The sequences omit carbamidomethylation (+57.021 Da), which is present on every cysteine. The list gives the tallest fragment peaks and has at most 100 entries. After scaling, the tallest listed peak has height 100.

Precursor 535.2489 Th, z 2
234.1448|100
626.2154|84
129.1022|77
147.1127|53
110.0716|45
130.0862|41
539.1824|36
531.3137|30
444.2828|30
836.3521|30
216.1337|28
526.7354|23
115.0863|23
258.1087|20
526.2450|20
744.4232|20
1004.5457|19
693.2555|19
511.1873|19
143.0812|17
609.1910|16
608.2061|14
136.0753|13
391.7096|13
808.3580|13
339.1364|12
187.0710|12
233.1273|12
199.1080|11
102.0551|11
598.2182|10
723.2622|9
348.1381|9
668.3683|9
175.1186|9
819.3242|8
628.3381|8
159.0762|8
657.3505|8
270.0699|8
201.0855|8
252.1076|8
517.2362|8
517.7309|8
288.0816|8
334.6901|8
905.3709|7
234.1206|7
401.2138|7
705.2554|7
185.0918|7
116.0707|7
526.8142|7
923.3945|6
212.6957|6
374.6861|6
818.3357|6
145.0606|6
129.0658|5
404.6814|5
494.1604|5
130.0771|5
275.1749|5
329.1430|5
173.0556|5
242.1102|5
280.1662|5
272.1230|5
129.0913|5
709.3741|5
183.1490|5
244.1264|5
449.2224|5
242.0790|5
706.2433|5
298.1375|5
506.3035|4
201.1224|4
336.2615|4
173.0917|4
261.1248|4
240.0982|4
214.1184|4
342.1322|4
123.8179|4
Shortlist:
* (+27.99)-GSDNHSPISK - possible, 55%
* GS(+27.99)DNHSPISK - unlikely, 30%
* something unlisted - unlikely, 15%
Protein match: Contactin-1 (Cntn1, P12960)
Organism: Mus musculus
What each peak is under the best match:
y2: 234.1448
b6: 626.2154
y1-H2O: 129.1022
y1: 147.1127
immonium H: 110.0716
y1-NH3: 130.0862
b5: 539.1824
y5: 531.3137
y4: 444.2828
b8: 836.3521
y2-H2O: 216.1337
precursor-NH3++: 526.7354
precursor-H2O++: 526.2450
a5: 511.1873
b6-NH3: 609.1910
b6-H2O: 608.2061
y7++: 391.7096
a8: 808.3580
a6: 598.2182
b7: 723.2622
y6: 668.3683
b8-NH3: 819.3242
b3-H2O: 270.0699
internal-NH: 252.1076
b3: 288.0816
y6++: 334.6901
b9-H2O: 905.3709
b7-H2O: 705.2554
internal-SP: 185.0918
b9: 923.3945
b8-H2O: 818.3357
a2: 145.0606
b2: 173.0556
y8++: 449.2224
b7-NH3: 706.2433
internal-IS: 201.1224

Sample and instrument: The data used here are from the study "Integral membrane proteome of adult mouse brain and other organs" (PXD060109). Sample from Mus musculus. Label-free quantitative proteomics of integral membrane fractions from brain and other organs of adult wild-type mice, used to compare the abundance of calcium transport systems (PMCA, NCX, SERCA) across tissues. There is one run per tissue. The digestion used trypsin.